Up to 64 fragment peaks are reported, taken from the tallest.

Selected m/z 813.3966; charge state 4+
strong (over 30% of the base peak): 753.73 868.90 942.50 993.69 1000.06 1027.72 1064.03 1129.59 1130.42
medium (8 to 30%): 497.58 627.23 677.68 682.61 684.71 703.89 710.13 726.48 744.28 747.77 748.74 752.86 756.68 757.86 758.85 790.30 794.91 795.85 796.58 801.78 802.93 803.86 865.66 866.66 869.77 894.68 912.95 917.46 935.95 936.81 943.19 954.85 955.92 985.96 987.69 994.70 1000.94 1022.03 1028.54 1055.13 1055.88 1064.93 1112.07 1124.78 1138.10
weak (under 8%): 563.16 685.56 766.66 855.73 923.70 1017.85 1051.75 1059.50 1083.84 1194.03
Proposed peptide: VAVDHDDIQMQDFIESEFLGEQ(deam)VESIKK
Confidence: low
Assignments: 753.73: y19+++, 868.90: y15++, 942.50: y16++, 993.69: b9+, 994.70: b9+ isotope, 1000.06: y17++, 1027.72: y26+++, 1064.03: y18++, 1129.59: y19++, 1194.03: y20++

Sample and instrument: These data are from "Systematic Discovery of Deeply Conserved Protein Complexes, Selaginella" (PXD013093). The sample was prepared from Selaginella moellendorffii. Sample conditions: run type: fraction series; material: green tissue; extract: native protein extract, size exclusion chromatography; fraction: SEC fraction 20. Digest: trypsin. Run on Orbitrap Fusion Lumos. Fragments were measured at unit resolution, so match them within 0.5 m/z.